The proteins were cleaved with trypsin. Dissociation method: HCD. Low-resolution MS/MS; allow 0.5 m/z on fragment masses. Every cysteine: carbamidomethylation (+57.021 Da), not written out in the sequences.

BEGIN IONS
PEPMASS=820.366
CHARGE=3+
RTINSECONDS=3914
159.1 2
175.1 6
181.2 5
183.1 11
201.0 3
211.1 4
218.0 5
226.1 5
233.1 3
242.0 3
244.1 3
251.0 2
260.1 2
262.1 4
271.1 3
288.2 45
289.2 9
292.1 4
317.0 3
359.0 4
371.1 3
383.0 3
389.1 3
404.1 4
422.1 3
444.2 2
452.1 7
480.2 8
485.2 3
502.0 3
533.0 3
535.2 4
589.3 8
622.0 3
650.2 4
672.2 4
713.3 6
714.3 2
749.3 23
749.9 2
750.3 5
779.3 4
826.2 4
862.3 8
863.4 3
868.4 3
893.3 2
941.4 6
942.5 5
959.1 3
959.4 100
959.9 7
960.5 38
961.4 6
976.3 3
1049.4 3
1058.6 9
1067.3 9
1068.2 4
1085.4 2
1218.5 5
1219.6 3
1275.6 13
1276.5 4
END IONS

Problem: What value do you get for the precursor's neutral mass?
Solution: It comes to 2458.076 Da, via (m/z − 1.00728) × 3.

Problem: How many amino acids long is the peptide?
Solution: The peptide has 21 residues.

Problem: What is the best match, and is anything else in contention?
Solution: {"YQCTCLDGSVGCVPLCSVDIR": "near certain, 99%"}

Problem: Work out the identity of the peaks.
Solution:
- 175.1: y1
- 288.2: y2
- 292.1: b2
- 452.1: b3
- 535.2: b4-18
- 589.3: y5
- 713.3: b5
- 714.3: b5 isotope
- 749.3: y6
- 862.3: y7
- 863.4: y7 isotope
- 959.4: y8
- 1058.6: y9
- 1067.3: b9-18
- 1068.2: b9-18 isotope
- 1085.4: b9
- 1218.5: y10
- 1219.6: y10 isotope
- 1275.6: y11
- 1276.5: y11 isotope

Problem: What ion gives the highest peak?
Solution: The annotation at m/z 959.4 is y8, which stands for the last 8 residues (PLCSVDIR), charge 1+.

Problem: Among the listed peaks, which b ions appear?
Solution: b2, b3, b5 and b9.